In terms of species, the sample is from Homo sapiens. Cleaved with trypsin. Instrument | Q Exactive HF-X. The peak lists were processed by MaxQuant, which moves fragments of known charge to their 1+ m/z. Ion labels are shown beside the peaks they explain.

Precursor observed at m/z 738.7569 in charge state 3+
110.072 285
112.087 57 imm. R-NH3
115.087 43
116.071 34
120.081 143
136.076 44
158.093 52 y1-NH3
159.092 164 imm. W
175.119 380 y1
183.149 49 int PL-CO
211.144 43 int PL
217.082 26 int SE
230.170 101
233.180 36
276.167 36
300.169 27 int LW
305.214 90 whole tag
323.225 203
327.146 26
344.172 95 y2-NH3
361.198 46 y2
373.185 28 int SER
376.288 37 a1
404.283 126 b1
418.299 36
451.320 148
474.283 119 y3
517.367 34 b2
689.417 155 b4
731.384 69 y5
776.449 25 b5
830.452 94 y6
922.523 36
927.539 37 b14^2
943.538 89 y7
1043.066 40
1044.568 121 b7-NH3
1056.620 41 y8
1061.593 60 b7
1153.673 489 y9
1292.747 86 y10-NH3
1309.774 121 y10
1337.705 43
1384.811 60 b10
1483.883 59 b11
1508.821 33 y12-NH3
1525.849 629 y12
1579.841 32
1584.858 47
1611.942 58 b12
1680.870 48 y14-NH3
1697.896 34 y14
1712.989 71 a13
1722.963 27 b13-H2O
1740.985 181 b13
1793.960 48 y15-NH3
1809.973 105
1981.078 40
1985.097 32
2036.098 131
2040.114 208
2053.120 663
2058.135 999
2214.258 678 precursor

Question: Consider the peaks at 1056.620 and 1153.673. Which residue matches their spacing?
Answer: The separation is 97.053, consistent with proline (P) at residue mass 97.053.

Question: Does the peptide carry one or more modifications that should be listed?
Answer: Yes, it is modified: a TMTpro tag on the N-terminus.

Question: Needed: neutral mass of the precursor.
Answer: The neutral mass is 2213.249 Da, from (m/z − 1.00728) × 3.

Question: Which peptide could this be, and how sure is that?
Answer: (tmtpro)-VLGDSERPLLVQELWR (confident)

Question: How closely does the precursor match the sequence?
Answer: A theoretical m/z of 738.7570 puts the error at -0.2 ppm.

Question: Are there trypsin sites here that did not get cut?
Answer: It has none.

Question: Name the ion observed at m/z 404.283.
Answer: The peak at m/z 404.283 comes from b1, that is, the first residue (V), charge 1+.

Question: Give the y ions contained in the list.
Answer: y1, y2, y3, y5, y6, y7, y8, y9, y10, y12 and y14.